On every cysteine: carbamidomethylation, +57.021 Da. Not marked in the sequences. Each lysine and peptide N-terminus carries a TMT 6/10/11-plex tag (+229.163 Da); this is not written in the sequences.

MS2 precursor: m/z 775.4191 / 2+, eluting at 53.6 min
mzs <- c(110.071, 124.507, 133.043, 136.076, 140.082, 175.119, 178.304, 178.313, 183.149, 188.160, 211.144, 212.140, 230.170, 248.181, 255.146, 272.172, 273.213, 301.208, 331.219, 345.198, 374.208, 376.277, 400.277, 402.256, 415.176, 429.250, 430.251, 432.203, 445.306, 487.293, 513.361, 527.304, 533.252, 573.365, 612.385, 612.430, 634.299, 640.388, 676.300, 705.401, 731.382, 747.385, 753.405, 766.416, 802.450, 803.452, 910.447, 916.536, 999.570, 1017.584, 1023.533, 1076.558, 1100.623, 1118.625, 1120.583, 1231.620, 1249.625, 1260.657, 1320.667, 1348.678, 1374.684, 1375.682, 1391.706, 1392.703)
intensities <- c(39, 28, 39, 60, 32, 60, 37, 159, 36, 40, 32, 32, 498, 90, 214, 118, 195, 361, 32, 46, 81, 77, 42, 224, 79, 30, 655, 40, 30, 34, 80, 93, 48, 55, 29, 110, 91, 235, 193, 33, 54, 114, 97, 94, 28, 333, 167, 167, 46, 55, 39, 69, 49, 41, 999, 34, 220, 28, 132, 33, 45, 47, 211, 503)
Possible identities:
1. AEPIYITTCPR | 0.99
Modified residues: only the fixed ones
Monoisotopic mass: 1548.8173 Da
Mass error: +4.1 ppm
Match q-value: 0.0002
Peak assignments:
y9: 1120.583
b2: 430.251
whole tag: 230.170
b1: 301.208
b5: 803.452
b4: 640.388
a2: 402.256
y10: 1249.625
y2-NH3: 255.146
a1: 273.213
b6: 916.536
y7: 910.447
y2: 272.172
y6: 747.385
precursor-H2O(2+): 766.416
b3: 527.304
y5: 634.299
int. PIY: 374.208
y3-NH3: 415.176
Y immonium: 136.076
y1: 175.119
b7: 1017.584
b8-H2O: 1100.623
y4: 533.252
b7-H2O: 999.570
b8: 1118.625
y3: 432.203
y8: 1023.533
C(cam) immonium: 133.043
int. PI-CO: 183.149
y10-H2O: 1231.620
int. PIYI: 487.293
int. PI: 211.144
b9-H2O: 1260.657

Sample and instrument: Species sampled: Arabidopsis thaliana. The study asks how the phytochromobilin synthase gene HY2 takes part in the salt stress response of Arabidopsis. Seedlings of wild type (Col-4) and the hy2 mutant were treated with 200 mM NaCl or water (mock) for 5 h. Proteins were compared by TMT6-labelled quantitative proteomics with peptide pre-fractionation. The sample: strain: Col-4; material: seedlings; genotype: wild type; medium: half-strength Murashige and Skoog, 1% sucrose, agar; fraction: 5. Cleaved with trypsin. Which instrument and fragmentation? Orbitrap Fusion Lumos and HCD.